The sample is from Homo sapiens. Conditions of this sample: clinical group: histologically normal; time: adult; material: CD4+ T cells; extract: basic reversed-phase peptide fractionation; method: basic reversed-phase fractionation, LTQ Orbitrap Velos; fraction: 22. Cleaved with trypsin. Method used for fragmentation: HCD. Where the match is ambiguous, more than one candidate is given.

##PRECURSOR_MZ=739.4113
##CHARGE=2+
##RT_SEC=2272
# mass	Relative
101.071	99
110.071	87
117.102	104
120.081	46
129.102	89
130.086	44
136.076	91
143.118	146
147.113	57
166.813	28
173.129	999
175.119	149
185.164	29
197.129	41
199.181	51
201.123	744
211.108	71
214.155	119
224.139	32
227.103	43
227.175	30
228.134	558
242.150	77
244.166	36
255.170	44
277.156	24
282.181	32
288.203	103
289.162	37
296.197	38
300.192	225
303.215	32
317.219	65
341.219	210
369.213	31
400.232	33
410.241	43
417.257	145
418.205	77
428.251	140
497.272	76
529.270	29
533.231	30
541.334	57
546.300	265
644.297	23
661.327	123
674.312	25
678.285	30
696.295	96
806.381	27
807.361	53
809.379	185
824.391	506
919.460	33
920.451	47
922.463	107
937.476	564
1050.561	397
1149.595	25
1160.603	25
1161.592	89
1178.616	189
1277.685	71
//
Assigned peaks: 101.071 is immonium Q, 129.102 is y1-H2O, 130.086 is y1-NH3, 136.076 is immonium Y, 147.113 is y1, 173.129 is a2, 199.181 is internal-II-CO, 201.123 is b2, 214.155 is internal-QI-CO, 227.175 is internal-II, 228.134 is internal-VQ, 242.150 is internal-QI, 277.156 is internal-IY, 282.181 is b3-H2O, 300.192 is b3, 303.215 is y2, 341.219 is internal-LVQ, 400.232 is y3-NH3, 410.241 is b4-H2O, 417.257 is y3, 428.251 is b4, 529.270 is y4-NH3, 541.334 is b5, 546.300 is y4, 644.297 is y5-NH3, 661.327 is y5, 806.381 is y6-H2O, 807.361 is y6-NH3, 824.391 is y6, 919.460 is y7-H2O, 920.451 is y7-NH3, 937.476 is y7, 1050.561 is y8, 1160.603 is y9-H2O, 1161.592 is y9-NH3, 1178.616 is y9, 1277.685 is y10
Possible identities:
- SLVQIIYDENRK - medium, 80%
- SIVQIIYDENRK - very low, 20%
Mass alone cannot separate the I and L versions.
Measured neutral mass: 1476.808 Da